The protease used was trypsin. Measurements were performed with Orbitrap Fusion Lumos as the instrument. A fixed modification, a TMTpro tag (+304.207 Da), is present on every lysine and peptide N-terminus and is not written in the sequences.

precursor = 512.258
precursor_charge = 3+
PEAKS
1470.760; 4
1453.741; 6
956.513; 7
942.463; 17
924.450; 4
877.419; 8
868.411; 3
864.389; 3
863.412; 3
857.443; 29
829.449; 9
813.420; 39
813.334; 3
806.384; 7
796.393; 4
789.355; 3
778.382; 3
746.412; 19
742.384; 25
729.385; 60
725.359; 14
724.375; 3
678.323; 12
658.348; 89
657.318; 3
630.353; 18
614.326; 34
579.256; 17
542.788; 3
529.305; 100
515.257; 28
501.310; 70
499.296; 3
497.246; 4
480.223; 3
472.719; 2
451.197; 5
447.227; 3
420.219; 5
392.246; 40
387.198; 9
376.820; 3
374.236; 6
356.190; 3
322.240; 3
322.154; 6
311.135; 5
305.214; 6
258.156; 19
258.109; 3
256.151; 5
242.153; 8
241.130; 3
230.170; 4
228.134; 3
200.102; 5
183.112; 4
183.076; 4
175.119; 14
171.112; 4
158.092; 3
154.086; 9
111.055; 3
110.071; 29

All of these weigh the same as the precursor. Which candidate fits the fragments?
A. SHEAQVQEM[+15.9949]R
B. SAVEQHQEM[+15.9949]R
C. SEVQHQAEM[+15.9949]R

Candidate A: SHEAQVQEM[+15.9949]R.

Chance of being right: 0.99
Annotation: {"immonium H": 110.07, "y1-NH3": 158.09, "y1": 175.12, "internal-AQ": 200.10, "internal-QV": 228.13, "b2-H2O++": 256.15, "internal-QE": 258.11, "y2-CH4SO": 258.16, "whole tag": 305.21, "y2": 322.15, "b4-H2O++": 356.19, "y3-CH4SO": 387.20, "b1": 392.25, "b5-H2O++": 420.22, "y3": 451.20, "a2": 501.31, "y4-CH4SO": 515.26, "b2": 529.31, "b7++": 542.79, "y4": 579.26, "y5-CH4SO": 614.33, "a3": 630.35, "b3": 658.35, "y5": 678.32, "b4": 729.39, "y6-CH4SO": 742.38, "y6-NH3": 789.36, "y6": 806.38, "y7-CH4SO": 813.42, "a5": 829.45, "b5": 857.44, "y7": 877.42, "y8-CH4SO": 942.46, "b6": 956.51}